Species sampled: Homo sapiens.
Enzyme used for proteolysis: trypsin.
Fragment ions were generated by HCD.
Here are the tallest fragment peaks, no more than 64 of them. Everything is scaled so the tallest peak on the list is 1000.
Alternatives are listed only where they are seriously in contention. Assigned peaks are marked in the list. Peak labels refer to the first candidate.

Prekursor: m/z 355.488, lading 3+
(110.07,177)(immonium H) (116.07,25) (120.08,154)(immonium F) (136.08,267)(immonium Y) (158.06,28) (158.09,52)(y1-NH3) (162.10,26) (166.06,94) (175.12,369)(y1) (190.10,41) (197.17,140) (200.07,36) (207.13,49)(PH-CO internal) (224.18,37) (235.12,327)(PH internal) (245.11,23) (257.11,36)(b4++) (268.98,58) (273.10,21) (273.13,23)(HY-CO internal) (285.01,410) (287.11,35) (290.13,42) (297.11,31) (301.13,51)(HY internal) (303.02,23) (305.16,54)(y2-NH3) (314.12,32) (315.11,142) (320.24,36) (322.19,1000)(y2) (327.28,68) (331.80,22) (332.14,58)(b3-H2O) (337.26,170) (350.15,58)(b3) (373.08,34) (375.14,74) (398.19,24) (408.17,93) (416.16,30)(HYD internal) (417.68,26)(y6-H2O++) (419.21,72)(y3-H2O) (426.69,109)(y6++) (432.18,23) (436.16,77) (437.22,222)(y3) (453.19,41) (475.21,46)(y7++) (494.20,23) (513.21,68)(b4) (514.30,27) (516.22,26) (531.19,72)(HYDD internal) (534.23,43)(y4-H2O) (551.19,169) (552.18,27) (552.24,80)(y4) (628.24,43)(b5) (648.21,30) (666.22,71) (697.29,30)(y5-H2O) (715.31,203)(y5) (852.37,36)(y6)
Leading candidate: DPHYDDFR (prob. 0.99)
Mods: none
Formula: C47H61N13O16
Bonds covered: 7 of 7
Taxon: Homo sapiens
Neutral mass: 1063.442 Da
Order taken from the database: none